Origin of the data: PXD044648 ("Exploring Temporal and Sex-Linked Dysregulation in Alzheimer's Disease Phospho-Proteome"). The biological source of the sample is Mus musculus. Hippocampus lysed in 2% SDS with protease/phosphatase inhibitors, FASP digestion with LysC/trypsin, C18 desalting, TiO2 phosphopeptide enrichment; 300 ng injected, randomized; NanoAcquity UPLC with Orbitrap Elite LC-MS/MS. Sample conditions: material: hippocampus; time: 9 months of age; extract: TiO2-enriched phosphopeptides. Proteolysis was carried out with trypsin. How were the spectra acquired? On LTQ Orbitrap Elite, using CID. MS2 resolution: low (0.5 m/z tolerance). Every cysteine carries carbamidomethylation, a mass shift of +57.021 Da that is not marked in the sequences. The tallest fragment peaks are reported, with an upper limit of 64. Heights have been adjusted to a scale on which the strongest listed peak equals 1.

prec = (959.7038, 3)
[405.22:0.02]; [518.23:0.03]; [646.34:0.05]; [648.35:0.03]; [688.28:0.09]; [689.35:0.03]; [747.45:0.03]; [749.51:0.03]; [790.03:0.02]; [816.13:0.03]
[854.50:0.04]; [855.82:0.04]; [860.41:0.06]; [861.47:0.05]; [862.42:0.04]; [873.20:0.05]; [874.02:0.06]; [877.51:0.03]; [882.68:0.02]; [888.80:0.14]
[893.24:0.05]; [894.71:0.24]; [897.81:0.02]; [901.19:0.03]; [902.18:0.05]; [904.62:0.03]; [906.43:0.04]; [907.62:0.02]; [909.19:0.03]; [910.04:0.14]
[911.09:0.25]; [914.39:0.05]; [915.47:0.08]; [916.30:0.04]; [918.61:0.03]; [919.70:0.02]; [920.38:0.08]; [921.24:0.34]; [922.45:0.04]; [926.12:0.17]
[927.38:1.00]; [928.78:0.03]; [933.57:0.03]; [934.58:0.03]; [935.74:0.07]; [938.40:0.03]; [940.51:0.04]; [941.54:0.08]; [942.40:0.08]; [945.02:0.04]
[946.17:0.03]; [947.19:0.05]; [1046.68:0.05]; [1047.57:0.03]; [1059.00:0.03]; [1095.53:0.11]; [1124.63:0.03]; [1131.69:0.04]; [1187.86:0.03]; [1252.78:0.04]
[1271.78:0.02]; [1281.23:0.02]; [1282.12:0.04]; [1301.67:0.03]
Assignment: SDISERPS[Phospho]VDDVES[Phospho]ETGS[Phospho]TGALETR
Probability correct: 0.35
Not ruled out: SDISERPS[Phospho]VDDVES[Phospho]ET[Phospho]GSTGALETR 0.05; S[Phospho]DISERPSVDDVES[Phospho]ETGS[Phospho]TGALETR 0.05; SDISERPS[Phospho]VDDVES[Phospho]ETGST[Phospho]GALETR 0.05
These differ only in where the modification sits.
Measured neutral mass: 2876.090 Da
Interpreted peaks, taking the likeliest candidate:
* 405.22 = y3
* 518.23 = y4
* 646.34 = y6
* 747.45 = y7
* 1095.53 = y19^2
* 688.28 = b6
* 1301.67 = b23^2
* 1124.63 = y20-H3PO4^2
* 933.57 = b17-H3PO4^2
* 1131.69 = b21-H3PO4^2
* 1187.86 = b22-H3PO4^2
* 894.71 = b15-H2O^2 or b15-NH3^2
* 927.38 = parent-H3PO4^3
* 689.35 = b6 M+1